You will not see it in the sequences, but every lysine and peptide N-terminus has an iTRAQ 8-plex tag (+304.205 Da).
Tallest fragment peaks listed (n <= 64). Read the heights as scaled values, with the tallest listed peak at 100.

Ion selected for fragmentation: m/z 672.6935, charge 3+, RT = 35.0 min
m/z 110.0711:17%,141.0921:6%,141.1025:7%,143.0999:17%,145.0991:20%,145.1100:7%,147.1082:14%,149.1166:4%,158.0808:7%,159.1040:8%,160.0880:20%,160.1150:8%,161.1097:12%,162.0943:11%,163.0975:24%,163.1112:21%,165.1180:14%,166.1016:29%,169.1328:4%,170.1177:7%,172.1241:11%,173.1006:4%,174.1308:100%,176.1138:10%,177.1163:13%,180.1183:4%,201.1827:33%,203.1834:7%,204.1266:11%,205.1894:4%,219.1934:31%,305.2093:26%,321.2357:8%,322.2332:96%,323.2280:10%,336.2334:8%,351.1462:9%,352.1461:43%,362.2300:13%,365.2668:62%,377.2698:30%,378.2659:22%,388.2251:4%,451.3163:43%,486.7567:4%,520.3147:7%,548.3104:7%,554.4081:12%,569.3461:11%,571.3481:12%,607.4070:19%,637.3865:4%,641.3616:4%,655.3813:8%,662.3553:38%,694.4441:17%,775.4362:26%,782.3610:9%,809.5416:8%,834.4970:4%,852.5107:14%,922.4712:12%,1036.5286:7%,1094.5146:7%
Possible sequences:
1. GWNLM(+15.99)NQGTSGVK, 0.99
PTMs: oxidation on M5; Theoretical neutral mass: 2015.0720 Da; Mass error: -6.6 ppm; Explained intensity: 21%; Bond coverage: 10 of 12; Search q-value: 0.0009; Protein: Vitamin K-dependent protein S (PROS1, P07224); Order not fixed by the main ion series: G8-T9, G11-V12
Assigned peaks: 451.3163 y1 | 662.3553 b3 | 775.4362 b4 | 305.2093 whole tag | 607.4070 y3 | 694.4441 y4 | 852.5107 y6 | 362.2300 b1 | 922.4712 b5 | 548.3104 b2 | 520.3147 a2 | 1036.5286 b6 | 834.4970 y6-H2O

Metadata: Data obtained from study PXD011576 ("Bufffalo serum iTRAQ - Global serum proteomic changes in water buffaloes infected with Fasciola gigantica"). Biological source: Bos taurus. Experimental condition: material: serum; extract: abundant protein depletion (ProteoMiner), tryptic peptides. Proteins were cut into peptides with trypsin. Fragmentation by HCD; spectra measured on LTQ Orbitrap.